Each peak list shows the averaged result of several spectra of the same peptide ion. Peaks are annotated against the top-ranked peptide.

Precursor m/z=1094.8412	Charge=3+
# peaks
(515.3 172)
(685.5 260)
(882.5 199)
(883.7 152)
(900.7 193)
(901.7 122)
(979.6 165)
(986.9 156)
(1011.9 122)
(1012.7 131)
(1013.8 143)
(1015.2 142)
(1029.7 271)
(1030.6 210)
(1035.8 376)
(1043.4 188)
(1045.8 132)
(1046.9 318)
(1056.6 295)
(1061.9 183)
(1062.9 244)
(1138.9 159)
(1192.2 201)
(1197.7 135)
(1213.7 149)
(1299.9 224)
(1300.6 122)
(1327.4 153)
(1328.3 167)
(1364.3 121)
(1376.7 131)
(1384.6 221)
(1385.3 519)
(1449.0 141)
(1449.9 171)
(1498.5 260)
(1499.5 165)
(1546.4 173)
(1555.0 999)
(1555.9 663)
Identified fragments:
y(6)	685.5
y(8)	900.7
y(9)	1029.7
y(11)	1213.7
b(16)(2+)	1035.8
b(19)(2+)	1192.2
b(21)(2+)	1299.9
b(22)(2+)	1328.3
b(23)(2+)	1384.6
b(24)(2+)	1449.0
b(25)(2+)	1498.5
b(26)(2+)	1555.0
y(8)-18	882.5
y(9)-17	1012.7
b(16)-98(2+)	986.9
b(17)-98(2+)	1043.4
y(8) 13C	901.7
y(9) 13C	1030.6
Peptide call: YDYFENKS(ph)LDDEDLELIAENTGIQVIR
P(correct): 0.50
Lower-ranked matches: YDY(ph)FENKSLDDEDLELIAENTGIQVIR, probability 0.30; Y(ph)DYFENKSLDDEDLELIAENTGIQVIR, probability 0.10

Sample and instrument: Sample from Plasmodium falciparum. Precursor fragmentation: CID. Fragments were measured at unit resolution, so match them within 0.5 m/z.